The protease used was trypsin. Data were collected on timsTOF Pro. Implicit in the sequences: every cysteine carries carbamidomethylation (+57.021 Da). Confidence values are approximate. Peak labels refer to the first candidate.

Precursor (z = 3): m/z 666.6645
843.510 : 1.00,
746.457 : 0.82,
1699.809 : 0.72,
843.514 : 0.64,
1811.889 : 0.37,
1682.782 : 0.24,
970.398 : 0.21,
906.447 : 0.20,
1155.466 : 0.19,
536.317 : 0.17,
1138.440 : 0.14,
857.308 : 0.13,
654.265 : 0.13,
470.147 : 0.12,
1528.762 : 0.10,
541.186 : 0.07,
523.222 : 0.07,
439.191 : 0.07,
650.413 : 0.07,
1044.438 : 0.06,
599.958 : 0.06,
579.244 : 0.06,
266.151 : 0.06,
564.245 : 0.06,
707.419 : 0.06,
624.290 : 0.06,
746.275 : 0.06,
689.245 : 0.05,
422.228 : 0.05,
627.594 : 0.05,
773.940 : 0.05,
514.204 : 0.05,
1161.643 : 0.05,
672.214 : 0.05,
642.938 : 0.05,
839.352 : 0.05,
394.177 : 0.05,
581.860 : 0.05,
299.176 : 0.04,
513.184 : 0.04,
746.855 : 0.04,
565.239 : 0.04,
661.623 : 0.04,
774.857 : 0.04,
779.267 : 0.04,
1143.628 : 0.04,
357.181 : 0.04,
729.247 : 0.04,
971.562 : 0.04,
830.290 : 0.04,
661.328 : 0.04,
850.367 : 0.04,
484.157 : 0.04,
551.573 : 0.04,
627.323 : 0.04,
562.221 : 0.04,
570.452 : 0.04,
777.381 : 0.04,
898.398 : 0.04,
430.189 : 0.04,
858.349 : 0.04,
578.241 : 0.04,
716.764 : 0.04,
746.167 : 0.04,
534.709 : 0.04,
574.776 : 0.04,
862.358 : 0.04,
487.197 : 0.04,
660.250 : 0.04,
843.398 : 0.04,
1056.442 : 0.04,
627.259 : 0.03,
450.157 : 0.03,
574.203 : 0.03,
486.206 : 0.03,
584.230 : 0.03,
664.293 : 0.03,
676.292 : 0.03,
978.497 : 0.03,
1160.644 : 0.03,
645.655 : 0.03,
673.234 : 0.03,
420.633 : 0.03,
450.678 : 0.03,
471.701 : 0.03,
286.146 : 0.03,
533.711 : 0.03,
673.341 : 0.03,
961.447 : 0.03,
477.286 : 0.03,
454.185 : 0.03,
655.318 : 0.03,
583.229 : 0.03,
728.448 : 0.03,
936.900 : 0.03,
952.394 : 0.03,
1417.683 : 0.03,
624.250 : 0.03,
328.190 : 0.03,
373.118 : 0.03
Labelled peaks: 843.51 = y7+, 746.46 = y6+, 1699.81 = y15+, 1682.78 = y15-NH3+, 970.40 = b9+, 1155.47 = b11+, 536.32 = y4+, 1138.44 = b11-NH3+, 470.15 = internal GDCH, 514.20 = b10++, 839.35 = b8+, 299.18 = b3+, 971.56 = y8+, 578.24 = b11++, 477.29 = y8-H2O++, 454.19 = b5-NH3+, 728.45 = y6-H2O+, 952.39 = b9-H2O+
Ranking:
- ANIGDCHAMGQPPITFIR - 90%
Formula: C86H136N26O25S2
Intensity explained: 45%
Bonds covered: 7 of 17
Observed mass: 1996.972 Da